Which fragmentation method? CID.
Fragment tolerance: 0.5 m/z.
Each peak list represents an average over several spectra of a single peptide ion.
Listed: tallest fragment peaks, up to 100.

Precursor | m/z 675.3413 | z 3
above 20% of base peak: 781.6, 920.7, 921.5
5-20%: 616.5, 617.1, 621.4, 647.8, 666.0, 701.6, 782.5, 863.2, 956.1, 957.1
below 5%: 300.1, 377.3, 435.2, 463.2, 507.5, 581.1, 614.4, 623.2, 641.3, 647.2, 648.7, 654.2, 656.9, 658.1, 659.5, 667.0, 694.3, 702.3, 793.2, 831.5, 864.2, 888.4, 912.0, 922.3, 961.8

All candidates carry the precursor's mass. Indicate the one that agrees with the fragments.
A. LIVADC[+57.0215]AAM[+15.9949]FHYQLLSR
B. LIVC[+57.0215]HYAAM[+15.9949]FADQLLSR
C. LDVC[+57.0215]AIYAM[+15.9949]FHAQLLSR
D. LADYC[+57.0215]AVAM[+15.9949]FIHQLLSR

Answer: D
Matches among the b and y ions: 5 for A, 5 for B, 2 for C and 16 for D.

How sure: 99%
Assignments:
* 377.3 = y6(2+)
* 507.5 = y8(2+) +FI
* 666.0 = y11(2+) +VAM[+15.9949]
* 701.6 = y12(2+) +A
* 781.6 = y13(2+) +C[+57.0215]
* 863.2 = y14(2+) +Y
* 920.7 = y15(2+) +D
* 956.1 = y16(2+) +A
* 300.1 = b3 +LAD
* 623.2 = b5 +YC[+57.0215]
* 793.2 = b7 +AV
* 435.2 = a4
* 616.5 = y10(2+) or y5